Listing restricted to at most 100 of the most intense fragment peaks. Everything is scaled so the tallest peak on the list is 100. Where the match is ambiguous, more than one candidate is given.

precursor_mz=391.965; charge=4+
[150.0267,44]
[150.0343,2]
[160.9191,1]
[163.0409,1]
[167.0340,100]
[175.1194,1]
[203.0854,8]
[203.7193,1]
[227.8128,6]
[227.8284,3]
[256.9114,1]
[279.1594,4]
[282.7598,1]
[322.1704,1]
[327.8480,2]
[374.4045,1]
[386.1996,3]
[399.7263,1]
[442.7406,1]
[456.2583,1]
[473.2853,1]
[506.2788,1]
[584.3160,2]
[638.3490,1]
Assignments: y1 = 175.1194, y5++ = 322.1704, y9+++ = 327.8480, y7++ = 386.1996, y8++ = 442.7406, b4 = 456.2583, y4 = 506.2788, b5 = 584.3160
Putative peptide: LREGQPIGAHVTMR
Posterior probability: 90%
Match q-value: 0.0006
Neutral mass: 1563.831 Da

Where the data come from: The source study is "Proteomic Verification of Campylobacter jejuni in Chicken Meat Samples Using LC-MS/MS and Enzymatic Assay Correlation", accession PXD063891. Recorded for this sample: material: bacterial colonies isolated from retail chicken meat; medium: selective agar, microaerobic, 37 °C; extract: whole-cell lysate, in-gel trypsin digest. enzyme=trypsin. Source instrument: Orbitrap Exploris 240.